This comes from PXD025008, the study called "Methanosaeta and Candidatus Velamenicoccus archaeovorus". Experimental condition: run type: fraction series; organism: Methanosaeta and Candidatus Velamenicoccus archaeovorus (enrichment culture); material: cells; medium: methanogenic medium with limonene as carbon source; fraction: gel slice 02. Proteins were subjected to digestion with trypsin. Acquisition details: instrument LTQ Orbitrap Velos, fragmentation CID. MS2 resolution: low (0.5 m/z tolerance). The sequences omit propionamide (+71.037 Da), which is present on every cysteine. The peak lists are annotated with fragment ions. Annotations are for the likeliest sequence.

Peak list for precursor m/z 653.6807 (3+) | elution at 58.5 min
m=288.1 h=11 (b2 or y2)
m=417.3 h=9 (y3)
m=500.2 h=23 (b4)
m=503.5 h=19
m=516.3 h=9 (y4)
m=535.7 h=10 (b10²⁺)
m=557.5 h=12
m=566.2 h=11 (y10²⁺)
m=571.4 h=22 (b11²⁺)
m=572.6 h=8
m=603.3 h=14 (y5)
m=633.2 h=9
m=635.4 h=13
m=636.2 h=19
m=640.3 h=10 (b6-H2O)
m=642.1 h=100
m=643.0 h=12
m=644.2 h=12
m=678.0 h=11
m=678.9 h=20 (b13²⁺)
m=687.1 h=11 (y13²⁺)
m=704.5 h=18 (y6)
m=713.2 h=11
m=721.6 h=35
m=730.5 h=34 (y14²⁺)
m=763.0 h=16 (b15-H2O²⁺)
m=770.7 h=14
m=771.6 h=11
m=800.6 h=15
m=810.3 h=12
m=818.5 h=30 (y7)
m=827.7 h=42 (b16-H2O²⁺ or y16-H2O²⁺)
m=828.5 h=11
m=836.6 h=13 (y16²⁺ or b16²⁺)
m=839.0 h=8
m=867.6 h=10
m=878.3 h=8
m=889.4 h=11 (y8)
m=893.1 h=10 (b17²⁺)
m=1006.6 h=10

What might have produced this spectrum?
WTLVSAGLNQANTSVEIR
Confidence in the match: confident
Lower-ranked matches: none close

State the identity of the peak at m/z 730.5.
Assignment for m/z 730.5: y14²⁺, i.e. the last 14 residues (SAGLNQANTSVEIR), charge 2+.

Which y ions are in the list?
y3, y4, y5, y6, y7, y8, y10, y13 and y14.